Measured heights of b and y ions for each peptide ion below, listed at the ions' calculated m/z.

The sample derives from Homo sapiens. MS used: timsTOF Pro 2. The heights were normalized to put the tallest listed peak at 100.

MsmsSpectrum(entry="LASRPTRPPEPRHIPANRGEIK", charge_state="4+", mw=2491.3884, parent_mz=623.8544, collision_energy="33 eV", mz=[446.261, 553.309, 679.886, 694.399, 782.463, 787.442, 884.495, 1134.638], rel_int=[35, 100, 35, 40, 36, 47, 19, 17], annotation=["y4", "b10++", "b12++", "y12++", "b7", "y7", "y8", "y10"])

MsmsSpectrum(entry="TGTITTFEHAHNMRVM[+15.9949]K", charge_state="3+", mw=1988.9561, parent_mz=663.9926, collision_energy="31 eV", mz=[260.124, 373.208, 466.234, 474.256, 575.304, 708.337, 758.861, 809.385, 865.927, 916.451, 931.460, 944.961, 1002.497], rel_int=[37, 34, 64, 48, 28, 39, 19, 100, 28, 37, 23, 37, 21], annotation=["b3", "b4", "y7++", "b5", "b6", "y11++", "y12++", "y13++", "y14++", "y15++", "y7", "y16++", "y8"])

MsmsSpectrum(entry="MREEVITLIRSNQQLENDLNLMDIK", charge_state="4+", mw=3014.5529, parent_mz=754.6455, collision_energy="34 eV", mz=[375.224, 430.221, 486.763, 506.264, 538.276, 546.234, 621.355, 645.302, 659.340, 664.871, 721.893, 733.391, 758.387, 785.922, 846.475, 849.951, 859.434, 906.493, 961.502, 971.015, 1028.036, 1075.545, 1085.550, 1085.602, 1129.594, 1199.113, 1204.588], rel_int=[30, 40, 32, 42, 38, 51, 3, 43, 58, 53, 76, 54, 31, 61, 32, 100, 36, 44, 12, 31, 32, 20, 45, 16, 35, 26, 17], annotation=["y3", "b7++", "b8++", "y4", "y9++", "b4", "b10++", "b5", "y11++", "b11++", "b12++", "y6", "b6", "b13++", "y7", "b14++", "b7", "b15++", "y8", "b16++", "b17++", "y9", "b18++", "b9", "y19++", "b20++", "y10"])

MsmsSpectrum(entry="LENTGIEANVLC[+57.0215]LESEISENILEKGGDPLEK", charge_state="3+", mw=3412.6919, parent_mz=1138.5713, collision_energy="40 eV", mz=[357.177, 458.225, 486.292, 515.246, 628.330, 757.373, 828.410, 1041.521, 1050.539, 1154.605, 1187.096, 1293.652, 1329.171, 1393.692, 1464.711, 1478.745, 1586.290], rel_int=[100, 59, 77, 85, 84, 48, 32, 53, 57, 46, 72, 41, 54, 95, 46, 43, 92], annotation=["b3", "b4", "y4", "b5", "b6", "b7", "b8", "b10", "y19++", "b11", "y21++", "y23++", "y24++", "y25++", "b27++", "y27++", "y29++"])

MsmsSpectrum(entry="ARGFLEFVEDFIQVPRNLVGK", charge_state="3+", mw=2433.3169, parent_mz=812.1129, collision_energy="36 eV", mz=[303.203, 392.245, 416.287, 441.780, 505.809, 530.330, 545.319, 562.351, 582.788, 635.885, 656.322, 674.362, 712.864, 757.920, 776.893, 783.484, 807.454, 821.430, 826.428, 882.552, 920.499, 1010.611, 1049.542, 1066.568, 1104.097, 1116.102, 1123.695, 1144.613, 1164.568, 1311.637, 1385.790, 1514.833], rel_int=[45, 48, 9, 57, 17, 17, 29, 50, 68, 66, 89, 34, 32, 46, 64, 100, 51, 24, 42, 69, 48, 40, 38, 38, 33, 76, 20, 35, 32, 50, 38, 20], annotation=["y3", "y7++", "y4", "y8++", "y9++", "y5", "b5", "y10++", "b10++", "y11++", "b11++", "b6", "b12++", "y13++", "b13++", "y7", "y14++", "b7", "b14++", "y8", "b8", "y9", "b9", "b18++", "y19++", "b19++", "y10", "b20++", "b10", "b11", "y12", "y13"])

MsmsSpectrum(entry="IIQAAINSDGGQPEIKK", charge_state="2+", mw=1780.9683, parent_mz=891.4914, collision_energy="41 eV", mz=[497.308, 610.392, 614.387, 724.435, 799.467, 811.467, 926.494, 983.516, 1058.548, 1168.596, 1172.591, 1285.675, 1356.712, 1427.749, 1635.870], rel_int=[93, 63, 100, 44, 86, 38, 67, 92, 57, 53, 38, 16, 22, 24, 7], annotation=["b5", "b6", "y5", "b7", "y7", "b8", "b9", "b10", "y10", "b12", "y11", "y12", "y13", "y14", "b16"])

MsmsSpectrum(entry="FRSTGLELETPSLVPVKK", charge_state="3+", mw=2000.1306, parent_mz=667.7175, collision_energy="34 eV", mz=[434.287, 452.748, 471.329, 484.811, 492.257, 517.269, 549.278, 567.793, 570.397, 659.836, 662.362, 670.395, 683.481, 716.378, 770.513, 791.405, 867.566, 904.489, 968.614, 1033.531, 1097.656, 1134.579], rel_int=[50, 33, 63, 33, 24, 65, 35, 48, 39, 8, 29, 8, 31, 29, 70, 100, 66, 26, 38, 47, 21, 13], annotation=["y8++", "b8++", "y4", "y9++", "b4", "b9++", "b5", "b10++", "y5", "b12++", "b6", "y12++", "y6", "b13++", "y7", "b7", "y8", "b8", "y9", "b9", "y10", "b10"])

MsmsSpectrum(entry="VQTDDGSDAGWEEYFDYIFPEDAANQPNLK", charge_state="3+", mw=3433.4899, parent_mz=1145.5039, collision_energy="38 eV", mz=[471.293, 598.799, 672.333, 713.394, 784.431, 818.316, 855.468, 867.920, 889.353, 1022.986, 1196.591, 1261.497, 1343.659, 1619.806], rel_int=[91, 100, 74, 32, 32, 41, 54, 29, 30, 19, 55, 34, 35, 14], annotation=["y4", "y11++", "y12++", "y6", "y7", "b8", "y8", "y15++", "b9", "y17++", "y11", "b12", "y12", "y14"])

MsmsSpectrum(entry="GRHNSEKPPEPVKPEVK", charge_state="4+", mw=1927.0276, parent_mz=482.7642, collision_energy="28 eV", mz=[214.130, 233.119, 236.642, 246.181, 276.635, 351.189, 375.224, 398.750, 405.204, 453.731, 465.232, 472.277, 502.257, 511.798, 552.264, 560.324, 566.778, 600.372, 615.305, 664.839, 681.306, 699.440, 728.886, 777.413, 796.493, 809.401, 906.454, 925.535, 1022.588, 1119.641, 1132.549], rel_int=[37, 6, 30, 40, 42, 39, 40, 39, 24, 43, 36, 100, 33, 23, 12, 98, 43, 83, 25, 35, 34, 38, 25, 4, 39, 82, 17, 17, 9, 16, 14], annotation=["b2", "b4++", "y4++", "y2", "b5++", "b3", "y3", "y7++", "b7++", "b8++", "b4", "y4", "b9++", "y9++", "b5", "y10++", "b10++", "y5", "b11++", "b12++", "b6", "y6", "b13++", "b14++", "y7", "b7", "b8", "y8", "y9", "y10", "b10"])

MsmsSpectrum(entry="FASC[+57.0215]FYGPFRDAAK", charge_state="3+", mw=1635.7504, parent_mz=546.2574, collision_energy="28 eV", mz=[289.187, 306.145, 402.722, 431.233, 466.175, 512.764, 586.298, 613.244, 666.314, 709.830, 710.311, 745.348, 745.830, 804.436, 861.458, 1024.521, 1171.589], rel_int=[61, 76, 53, 76, 52, 68, 58, 66, 67, 100, 25, 86, 76, 55, 46, 15, 38], annotation=["y3", "b3", "y7++", "y8++", "b4", "y9++", "y10++", "b5", "y11++", "y12++", "b12++", "y13++", "b13++", "y7", "y8", "y9", "y10"])

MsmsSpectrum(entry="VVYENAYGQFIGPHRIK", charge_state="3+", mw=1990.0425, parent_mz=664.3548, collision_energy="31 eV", mz=[325.708, 354.219, 362.207, 416.298, 491.250, 548.325, 576.835, 605.293, 650.410, 658.367, 676.330, 693.886, 707.431, 750.907, 815.428, 820.515, 839.393, 896.415, 896.960, 922.976, 946.494, 967.584, 1024.473, 1152.664, 1171.542, 1315.727, 1386.764], rel_int=[24, 25, 21, 9, 14, 15, 24, 14, 23, 23, 12, 36, 23, 51, 44, 12, 6, 10, 100, 17, 26, 14, 8, 13, 12, 10, 24], annotation=["y5++", "y6++", "b3", "y3", "b4", "y9++", "y10++", "b5", "y5", "y11++", "b6", "y12++", "y6", "y13++", "y14++", "y7", "b7", "b8", "y15++", "b16++", "y16++", "y8", "b9", "y10", "b10", "y11", "y12"])

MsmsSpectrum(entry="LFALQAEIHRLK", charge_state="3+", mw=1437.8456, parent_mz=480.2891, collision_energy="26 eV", mz=[261.160, 497.793, 512.285, 553.357, 554.335, 573.340, 589.854, 590.335, 646.877, 663.388, 666.441, 795.484, 866.521, 994.579], rel_int=[35, 24, 8, 20, 18, 24, 100, 17, 25, 28, 23, 15, 28, 15], annotation=["b2", "y8++", "b9++", "y4", "y9++", "b5", "y10++", "b10++", "b11++", "y11++", "y5", "y6", "y7", "y8"])